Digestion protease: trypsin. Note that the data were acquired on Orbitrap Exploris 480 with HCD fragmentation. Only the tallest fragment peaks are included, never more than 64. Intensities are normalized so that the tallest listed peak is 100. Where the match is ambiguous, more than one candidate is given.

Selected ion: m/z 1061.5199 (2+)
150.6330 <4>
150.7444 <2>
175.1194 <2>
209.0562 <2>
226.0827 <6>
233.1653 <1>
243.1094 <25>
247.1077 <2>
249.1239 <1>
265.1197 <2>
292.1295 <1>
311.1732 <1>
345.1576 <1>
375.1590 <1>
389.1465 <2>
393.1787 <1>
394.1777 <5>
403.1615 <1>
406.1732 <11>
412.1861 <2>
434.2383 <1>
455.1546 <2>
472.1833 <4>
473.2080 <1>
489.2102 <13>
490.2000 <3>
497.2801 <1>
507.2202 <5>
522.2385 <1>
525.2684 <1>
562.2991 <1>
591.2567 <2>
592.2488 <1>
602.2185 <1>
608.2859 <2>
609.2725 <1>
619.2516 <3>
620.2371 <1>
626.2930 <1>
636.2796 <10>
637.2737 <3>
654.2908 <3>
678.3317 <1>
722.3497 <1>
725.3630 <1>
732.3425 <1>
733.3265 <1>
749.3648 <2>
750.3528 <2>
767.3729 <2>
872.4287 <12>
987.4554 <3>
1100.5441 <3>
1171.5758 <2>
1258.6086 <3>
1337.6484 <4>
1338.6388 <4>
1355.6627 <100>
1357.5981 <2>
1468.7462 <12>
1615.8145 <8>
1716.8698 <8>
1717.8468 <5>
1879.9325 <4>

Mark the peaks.
- y1, 175.1194
- y4, 434.2383
- y5, 562.2991
- y6, 725.3630
- y7, 872.4287
- y8, 987.4554
- y9, 1100.5441
- y10, 1171.5758
- y11, 1258.6086
- y12, 1355.6627
- y12(2+), 678.3317
- y13, 1468.7462
- y14, 1615.8145
- y15, 1716.8698
- y16, 1879.9325
- b2, 243.1094
- b3, 406.1732
- b4, 507.2202
- b5, 654.2908
- b6, 767.3729
- y12-18, 1337.6484
- y12-17, 1338.6388
- b2-17, 226.0827
- b3-17, 389.1465
- b4-18, 489.2102
- b4-17, 490.2000
- b5-18, 636.2796
- b6-18, 749.3648
- b6-17, 750.3528
- a5, 626.2930
- int(YT-18), 247.1077
- int(TF), 249.1239
- int(YT), 265.1197
- int(QY), 292.1295
- int(QYT), 393.1787
- int(YTF-18), 394.1777
- int(YTF), 412.1861
- int(YTFI), 525.2684

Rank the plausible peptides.
NQYTFIPSALDFYQTSAR
P(correct): 99%

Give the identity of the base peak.
The ion observed at m/z 1355.6627 is y12. It represents the last 12 residues (PSALDFYQTSAR), charge 1+.

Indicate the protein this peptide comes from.
Arylphorin (100862800, G9I6Y1), residues 403 to 420; it is shared, with other genes numbering 1.

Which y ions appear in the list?
y1, y4, y5, y6, y7, y8, y9, y10, y11, y12, y13, y14, y15 and y16.